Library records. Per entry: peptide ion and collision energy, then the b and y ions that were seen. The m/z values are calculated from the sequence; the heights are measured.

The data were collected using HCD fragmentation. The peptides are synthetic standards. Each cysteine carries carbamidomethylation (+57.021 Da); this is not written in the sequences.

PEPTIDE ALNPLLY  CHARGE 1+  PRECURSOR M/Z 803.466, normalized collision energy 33
<peaks>
299.171:1000 (b_3)
396.224:930 (b_4)
505.302:820 (y_4)
509.308:690 (b_5)
295.165:490 (y_2)
185.128:320 (b_2)
622.392:170 (b_6)
182.081:110 (y_1)
</peaks>

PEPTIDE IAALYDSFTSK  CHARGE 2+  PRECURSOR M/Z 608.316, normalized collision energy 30
<peaks>
847.383:1000 (y_7)
1031.504:910 (y_9)
185.128:850 (b_2)
256.166:730 (b_3)
1102.542:440 (y_10)
960.467:410 (y_8)
684.320:340 (y_6)
569.293:220 (y_5)
335.193:120 (y_3)
234.145:60 (y_2)
482.261:50 (y_4)
369.250:40 (b_4)
147.113:30 (y_1)
480.737:30 (y_8++)
424.195:10 (y_7++)
516.256:10 (y_9++)
</peaks>

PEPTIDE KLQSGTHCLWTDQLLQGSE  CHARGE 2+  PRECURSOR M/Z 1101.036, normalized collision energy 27
<peaks>
834.912:1000 (b_14++)
955.483:976 (b_16++)
891.454:878 (b_15++)
420.173:561 (y_4)
778.370:537 (b_13++)
533.257:342 (y_5)
983.994:293 (b_17++)
1025.520:293 (b_9)
1027.510:293 (b_18++)
1211.599:219 (b_10)
714.340:146 (b_12++)
752.405:146 (b_7)
774.399:122 (y_7)
912.436:122 (b_8)
646.341:98 (y_6)
235.092:73 (y_2)
370.245:73 (b_3)
1312.647:73 (b_11)
1427.674:73 (b_12)
148.060:49 (y_1)
457.277:49 (b_4)
615.346:49 (b_6)
990.474:49 (y_9)
1176.553:49 (y_10)
292.114:24 (y_3)
656.827:24 (b_11++)
980.447:24 (y_17++)
</peaks>

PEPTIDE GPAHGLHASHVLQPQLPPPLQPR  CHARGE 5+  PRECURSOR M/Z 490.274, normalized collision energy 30
<peaks>
653.344:1000 (b_13++)
610.367:650 (y_5)
707.420:400 (y_6)
765.900:270 (b_15++)
589.315:250 (b_12++)
435.899:230 (b_13+++)
226.119:210 (b_3)
532.773:200 (b_11++)
402.740:180 (y_7++)
354.214:140 (y_6++)
483.239:130 (b_10++)
804.473:130 (y_7)
510.936:110 (b_15+++)
533.283:110 (b_6)
513.314:90 (y_4)
400.230:80 (y_3)
272.172:70 (y_2)
468.249:70 (b_14+++)
701.871:60 (b_14++)
305.687:40 (y_5++)
548.630:40 (b_16+++)
175.119:30 (y_1)
822.442:30 (b_16++)
593.341:20 (y_16+++)
1177.623:20 (b_12)
</peaks>

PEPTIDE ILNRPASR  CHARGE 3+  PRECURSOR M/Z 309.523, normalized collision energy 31
<peaks>
407.238:1000 (y_7++)
350.696:430 (y_6++)
430.241:350 (y_4)
175.119:160 (y_1)
215.624:40 (y_4++)
333.188:40 (y_3)
262.151:30 (y_2)
293.675:30 (y_5++)
</peaks>

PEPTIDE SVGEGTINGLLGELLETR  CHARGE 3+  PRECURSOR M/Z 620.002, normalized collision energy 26
<peaks>
817.441:1000 (y_7)
930.525:450 (y_8)
187.108:350 (b_2)
518.293:350 (y_4)
631.377:240 (y_5)
815.389:240 (b_9)
405.209:220 (y_3)
928.473:170 (b_10)
836.449:150 (y_16++)
760.420:140 (y_6)
1214.674:120 (y_11)
465.766:70 (y_8++)
1100.631:70 (y_10)
1227.622:70 (b_13)
244.129:60 (b_3)
373.172:50 (b_4)
1043.609:40 (y_9)
276.167:30 (y_2)
316.192:30 (y_5++)
531.241:30 (b_6)
380.714:20 (y_6++)
409.224:20 (y_7++)
758.368:20 (b_8)
1098.579:20 (b_12)
</peaks>

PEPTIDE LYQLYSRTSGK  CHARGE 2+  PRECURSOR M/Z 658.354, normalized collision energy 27
<peaks>
520.280:1000 (y_9++)
798.410:790 (y_7)
405.213:740 (b_3)
601.812:690 (y_10++)
911.495:660 (y_8)
1039.553:480 (y_9)
635.347:440 (y_6)
277.155:380 (b_2)
518.297:170 (b_4)
204.134:130 (y_2)
291.166:90 (y_3)
548.315:90 (y_5)
147.113:80 (y_1)
1112.573:80 (b_9)
392.214:70 (y_4)
1169.595:60 (b_10)
924.494:40 (b_7)
1025.542:40 (b_8)
1202.616:40 (y_10)
681.361:30 (b_5)
456.251:20 (y_8++)
</peaks>

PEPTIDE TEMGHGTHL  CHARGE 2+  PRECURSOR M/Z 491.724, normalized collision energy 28
<peaks>
752.351:1000 (y_7)
231.098:870 (b_2)
376.679:590 (y_7++)
621.310:530 (y_6)
426.177:270 (b_8++)
427.230:250 (y_4)
564.289:220 (y_5)
269.161:150 (y_2)
441.200:150 (y_8++)
282.648:90 (y_5++)
714.288:90 (b_7)
311.159:80 (y_6++)
851.346:70 (b_8)
881.393:70 (y_8)
556.218:60 (b_5)
370.208:50 (y_3)
132.102:30 (y_1)
362.138:30 (b_3)
613.240:30 (b_6)
419.159:20 (b_4)
</peaks>